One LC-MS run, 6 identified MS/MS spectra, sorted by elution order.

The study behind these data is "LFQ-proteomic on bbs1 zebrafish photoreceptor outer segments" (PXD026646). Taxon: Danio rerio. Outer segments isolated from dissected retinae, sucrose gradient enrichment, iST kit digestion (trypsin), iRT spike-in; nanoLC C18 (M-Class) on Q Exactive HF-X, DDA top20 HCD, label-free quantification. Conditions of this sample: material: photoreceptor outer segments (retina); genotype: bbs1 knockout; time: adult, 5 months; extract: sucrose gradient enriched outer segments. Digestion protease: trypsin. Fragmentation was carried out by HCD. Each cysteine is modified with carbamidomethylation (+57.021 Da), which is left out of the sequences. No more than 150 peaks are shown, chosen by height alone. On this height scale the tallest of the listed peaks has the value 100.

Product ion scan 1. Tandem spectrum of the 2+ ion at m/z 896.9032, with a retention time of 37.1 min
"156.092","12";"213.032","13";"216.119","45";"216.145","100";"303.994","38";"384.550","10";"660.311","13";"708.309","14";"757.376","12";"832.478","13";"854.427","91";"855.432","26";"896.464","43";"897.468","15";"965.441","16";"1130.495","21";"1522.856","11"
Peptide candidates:
1. MTSETLM[Oxidation]EPPPETADK: good
Elemental formula: C74H121N17O30S2
Precursor mass error: +0.7 ppm
Precursor neutral mass: 1791.792 Da
Order not shown by the fragments: M1-L6, M7-E8, P11-K16
Ions assigned: 660.311 [y6], 757.376 [y7], 854.427 [y8], 855.432 [y8 M+1], 965.441 [y9-H2O], 1130.495 [y10]

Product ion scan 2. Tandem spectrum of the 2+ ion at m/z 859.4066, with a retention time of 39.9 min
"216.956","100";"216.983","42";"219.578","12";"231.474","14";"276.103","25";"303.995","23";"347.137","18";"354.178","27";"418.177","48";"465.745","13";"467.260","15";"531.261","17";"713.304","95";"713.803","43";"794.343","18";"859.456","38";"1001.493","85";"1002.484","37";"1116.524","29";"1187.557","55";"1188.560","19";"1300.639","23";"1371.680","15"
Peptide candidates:
1. AGM[Oxidation]AAIADPENNTDLAK: good
Elemental formula: C70H116N20O28S
Precursor mass error: -0.1 ppm
Precursor neutral mass: 1716.799 Da
Order not shown by the fragments: A1-M3, P9-K17
Ions assigned: 276.103 [b3], 347.137 [b4], 354.178 [b5-CH4SO], 418.177 [b5], 467.260 [b6-CH4SO], 531.261 [b6], 1001.493 [y9], 1116.524 [y10], 1187.557 [y11], 1188.560 [y11 M+1], 1300.639 [y12], 1371.680 [y13]

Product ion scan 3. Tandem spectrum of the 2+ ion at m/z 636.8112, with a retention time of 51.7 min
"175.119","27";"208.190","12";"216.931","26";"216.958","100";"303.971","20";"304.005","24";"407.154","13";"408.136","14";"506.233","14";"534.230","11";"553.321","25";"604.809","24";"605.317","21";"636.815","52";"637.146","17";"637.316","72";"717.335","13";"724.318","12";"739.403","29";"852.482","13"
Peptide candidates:
1. SADM[Oxidation]LWHIQR: good
Elemental formula: C55H85N17O16S
Precursor mass error: -0.2 ppm
Precursor neutral mass: 1271.608 Da
Order not shown by the fragments: S1-M4, H7-Q9
Ions assigned: 175.119 [y1], 534.230 [b5], 553.321 [y4], 604.809 [prec-CH4SO^2], 636.815 [prec^2], 637.316 [prec^2 M+1], 739.403 [y5], 852.482 [y6]

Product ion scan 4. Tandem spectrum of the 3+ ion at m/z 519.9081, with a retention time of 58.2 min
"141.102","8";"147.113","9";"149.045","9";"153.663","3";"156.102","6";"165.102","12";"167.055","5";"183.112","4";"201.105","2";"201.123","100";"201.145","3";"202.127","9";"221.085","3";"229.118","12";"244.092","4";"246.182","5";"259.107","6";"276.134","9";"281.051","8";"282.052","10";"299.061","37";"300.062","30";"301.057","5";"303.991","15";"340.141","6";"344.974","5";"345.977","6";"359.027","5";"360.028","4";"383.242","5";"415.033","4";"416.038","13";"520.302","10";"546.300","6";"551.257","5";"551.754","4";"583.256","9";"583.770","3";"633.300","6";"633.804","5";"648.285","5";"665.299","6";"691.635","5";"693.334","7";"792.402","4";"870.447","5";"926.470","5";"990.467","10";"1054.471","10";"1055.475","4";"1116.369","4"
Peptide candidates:
1. DIFQDM[Oxidation]VM[Oxidation]YHVK: firm
Elemental formula: C69H104N16O21S2
Precursor mass error: +1.4 ppm
Precursor neutral mass: 1556.702 Da
Order not shown by the fragments: D1-I2, F3-Q4, D5-M6
Ions assigned: 147.113 [y1], 201.123 [a2], 202.127 [a2 M+1], 229.118 [b2], 244.092 [QD internal], 246.182 [y2], 276.134 [FQ internal], 383.242 [y3], 546.300 [y4], 583.256 [y9-NH3^2], 633.300 [y10-CH4SO^2], 633.804 [y10-CH4SO^2 M+1], 665.299 [y10^2], 693.334 [y5], 792.402 [y6], 990.467 [y8-CH4SO], 1054.471 [y8], 1055.475 [y8 M+1]

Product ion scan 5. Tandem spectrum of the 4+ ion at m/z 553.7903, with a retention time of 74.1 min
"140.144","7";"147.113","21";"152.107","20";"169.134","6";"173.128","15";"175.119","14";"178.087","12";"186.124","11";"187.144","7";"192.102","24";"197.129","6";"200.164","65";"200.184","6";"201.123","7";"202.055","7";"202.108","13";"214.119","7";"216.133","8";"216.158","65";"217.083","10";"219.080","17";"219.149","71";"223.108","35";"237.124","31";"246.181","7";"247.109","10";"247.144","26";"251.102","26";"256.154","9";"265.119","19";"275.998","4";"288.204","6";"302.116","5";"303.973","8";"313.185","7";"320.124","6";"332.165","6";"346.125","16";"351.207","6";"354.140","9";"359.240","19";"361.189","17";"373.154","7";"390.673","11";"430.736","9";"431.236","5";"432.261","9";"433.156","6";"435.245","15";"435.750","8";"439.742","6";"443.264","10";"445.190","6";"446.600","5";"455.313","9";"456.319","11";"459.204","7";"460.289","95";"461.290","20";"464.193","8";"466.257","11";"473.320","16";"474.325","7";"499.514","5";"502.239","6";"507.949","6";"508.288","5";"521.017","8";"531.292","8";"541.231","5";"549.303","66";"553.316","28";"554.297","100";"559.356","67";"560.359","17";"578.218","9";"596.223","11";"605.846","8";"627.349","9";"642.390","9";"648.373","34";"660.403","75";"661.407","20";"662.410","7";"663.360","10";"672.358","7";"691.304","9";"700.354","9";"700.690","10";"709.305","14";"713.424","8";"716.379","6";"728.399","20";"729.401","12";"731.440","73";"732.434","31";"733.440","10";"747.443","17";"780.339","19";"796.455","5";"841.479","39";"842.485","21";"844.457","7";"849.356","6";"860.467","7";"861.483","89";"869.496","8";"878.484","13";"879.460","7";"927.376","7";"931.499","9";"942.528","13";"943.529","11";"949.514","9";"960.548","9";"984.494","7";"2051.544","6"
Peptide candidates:
1. ISHEHSPVDLEVHFEPLVK: good
Elemental formula: C101H154N26O30
Precursor mass error: -0.1 ppm
Precursor neutral mass: 2211.132 Da
Order not shown by the fragments: H3-S6, P7-V8, E11-V12, F14-E15, P16-L17
Ions assigned: 147.113 [y1], 173.128 [a2], 201.123 [b2], 246.181 [y2], 435.245 [y7^2], 435.750 [y7^2 M+1], 456.319 [y4], 507.949 [y13^3], 549.303 [y9^2], 605.846 [y10^2], 663.360 [y11^2], 700.354 [y18^3], 700.690 [y18^3 M+1], 732.434 [y6], 733.440 [y6 M+1], 869.496 [y7]

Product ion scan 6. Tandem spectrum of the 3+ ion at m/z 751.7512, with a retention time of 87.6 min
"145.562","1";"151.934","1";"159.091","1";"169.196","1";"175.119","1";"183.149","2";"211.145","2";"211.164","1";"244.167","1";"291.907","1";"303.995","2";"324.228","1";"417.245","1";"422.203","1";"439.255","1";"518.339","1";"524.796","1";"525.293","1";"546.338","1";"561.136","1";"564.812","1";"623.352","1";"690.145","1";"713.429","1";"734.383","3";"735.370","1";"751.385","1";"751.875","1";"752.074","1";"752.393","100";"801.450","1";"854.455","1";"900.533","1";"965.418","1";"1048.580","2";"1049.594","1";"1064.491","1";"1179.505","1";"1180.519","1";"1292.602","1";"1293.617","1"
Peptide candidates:
1. LPVHVPTGVASFPNELLHTPK: good
Elemental formula: C105H165N27O28
Precursor mass error: +0.0 ppm
Precursor neutral mass: 2252.232 Da
Order not shown by the fragments: L1-P2, V3-V5, P6-G8, A10-F12, P13-T19, P20-K21
Ions assigned: 183.149 [a2], 211.145 [b2], 244.167 [y2], 524.796 [y9^2], 525.293 [y9^2 M+1], 546.338 [b5], 801.450 [b8], 854.455 [y16^2], 900.533 [b9], 1048.580 [y9]